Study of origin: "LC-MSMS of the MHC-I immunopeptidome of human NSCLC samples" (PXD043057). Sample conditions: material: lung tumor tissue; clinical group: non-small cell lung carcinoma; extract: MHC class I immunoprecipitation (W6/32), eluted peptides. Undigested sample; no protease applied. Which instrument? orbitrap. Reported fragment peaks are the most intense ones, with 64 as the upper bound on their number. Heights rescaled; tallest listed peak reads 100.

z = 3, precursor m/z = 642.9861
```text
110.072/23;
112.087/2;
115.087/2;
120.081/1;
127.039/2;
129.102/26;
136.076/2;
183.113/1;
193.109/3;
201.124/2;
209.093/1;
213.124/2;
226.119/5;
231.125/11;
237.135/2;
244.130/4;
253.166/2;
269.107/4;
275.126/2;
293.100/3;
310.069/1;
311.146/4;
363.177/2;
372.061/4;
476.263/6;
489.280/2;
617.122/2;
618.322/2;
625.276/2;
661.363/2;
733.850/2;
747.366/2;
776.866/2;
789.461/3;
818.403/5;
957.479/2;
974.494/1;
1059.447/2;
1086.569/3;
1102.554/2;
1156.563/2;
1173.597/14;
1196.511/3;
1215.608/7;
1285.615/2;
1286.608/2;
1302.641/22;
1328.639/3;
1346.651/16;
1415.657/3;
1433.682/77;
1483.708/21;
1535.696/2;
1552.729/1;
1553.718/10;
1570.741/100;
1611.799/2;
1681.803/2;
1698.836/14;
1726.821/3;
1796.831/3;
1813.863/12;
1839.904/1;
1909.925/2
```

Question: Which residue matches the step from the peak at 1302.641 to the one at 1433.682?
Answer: That is a gap of 131.041, so it matches methionine (M) (residue mass 131.040).

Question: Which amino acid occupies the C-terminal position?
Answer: Serine, i.e. S.

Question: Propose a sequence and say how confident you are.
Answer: LDKHMEAQRAEENIRS - 0.99

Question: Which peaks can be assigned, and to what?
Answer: {"489.280": "y4+", "618.322": "y5+", "747.366": "y6+", "818.403": "y7+", "974.494": "y8+", "1102.554": "y9+", "1173.597": "y10+", "1302.641": "y11+", "1433.682": "y12+", "1570.741": "y13+", "1698.836": "y14+", "1813.863": "y15+", "1552.729": "b13+", "776.866": "b13++", "957.479": "y8-NH3+", "1156.563": "y10-NH3+", "1285.615": "y11-NH3+", "1415.657": "y12-H2O+", "1553.718": "y13-NH3+", "1681.803": "y14-NH3+", "1796.831": "y15-NH3+", "476.263": "b4-H2O+", "1535.696": "b13-NH3+", "201.124": "a2+", "244.130": "int(DK)", "269.107": "int(HM)", "110.072": "imm(H)", "112.087": "imm(R-NH3)", "1286.608": "y11-NH3+ isotope"}

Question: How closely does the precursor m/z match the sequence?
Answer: Error in ppm: -0.7 (calculated m/z 642.9865).